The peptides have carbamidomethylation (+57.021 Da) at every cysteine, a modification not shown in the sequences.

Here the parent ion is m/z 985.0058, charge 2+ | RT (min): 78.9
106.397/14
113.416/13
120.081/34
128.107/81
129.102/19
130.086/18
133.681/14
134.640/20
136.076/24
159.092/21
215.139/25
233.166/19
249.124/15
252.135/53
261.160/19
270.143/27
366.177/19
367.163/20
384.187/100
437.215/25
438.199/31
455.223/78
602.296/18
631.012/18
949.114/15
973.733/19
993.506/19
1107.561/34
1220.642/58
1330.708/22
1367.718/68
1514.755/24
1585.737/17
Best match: [Acetyl]-INNAFFLNDQTLEFLK (prob. 35%)
Interpreted peaks: 120.08 -> immonium F | 128.11 -> a1+ | 129.10 -> y1-H2O+ | 130.09 -> y1-NH3+ | 215.14 -> TL internal | 233.17 -> FL-CO internal | 252.14 -> b2-H2O+ | 261.16 -> FL internal | 270.14 -> b2+ | 366.18 -> b3-H2O+ | 367.16 -> b3-NH3+ | 384.19 -> b3+ | 437.22 -> b4-H2O+ | 438.20 -> b4-NH3+ | 455.22 -> b4+ | 602.30 -> b5+ | 993.51 -> y8+ | 1107.56 -> y9+ | 1220.64 -> y10+ | 1367.72 -> y11+

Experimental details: organism=Homo sapiens. Sample details: run type: fraction series; material: kidney cortex biopsy, pooled; fraction: gel slice 16. Proteins were digested with trypsin. Mass spectrometer: Q Exactive HF.